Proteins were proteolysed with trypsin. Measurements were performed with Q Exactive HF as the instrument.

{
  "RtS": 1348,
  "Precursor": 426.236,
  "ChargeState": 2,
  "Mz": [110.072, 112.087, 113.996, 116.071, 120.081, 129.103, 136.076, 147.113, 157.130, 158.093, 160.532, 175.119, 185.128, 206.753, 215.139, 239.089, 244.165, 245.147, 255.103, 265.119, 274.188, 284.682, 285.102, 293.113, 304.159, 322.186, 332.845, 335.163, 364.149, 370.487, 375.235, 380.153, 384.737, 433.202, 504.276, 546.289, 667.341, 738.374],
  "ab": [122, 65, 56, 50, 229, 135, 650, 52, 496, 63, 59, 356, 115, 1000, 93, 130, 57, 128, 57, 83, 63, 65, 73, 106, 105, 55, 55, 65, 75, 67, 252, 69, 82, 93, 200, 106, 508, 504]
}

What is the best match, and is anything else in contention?
IAYEISR
Assignment confidence: 99%

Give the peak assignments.
112.087: imm R-17; 136.076: imm Y; 158.093: y1-17; 175.119: y1; 185.128: b2; 265.119: int. YE-28; 293.113: int. YE; 364.149: int. AYE; 375.235: y3; 504.276: y4; 667.341: y5; 738.374: y6

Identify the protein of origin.
Isopentenyl phosphate kinase (PFDSM3638_08265, A0A5C0XSM8), residues 28 to 34.

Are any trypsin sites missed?
None present.

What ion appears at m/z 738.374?
What appears at m/z 738.374 is y6, namely the last 6 residues (AYEISR), charge 1+.

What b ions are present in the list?
b2.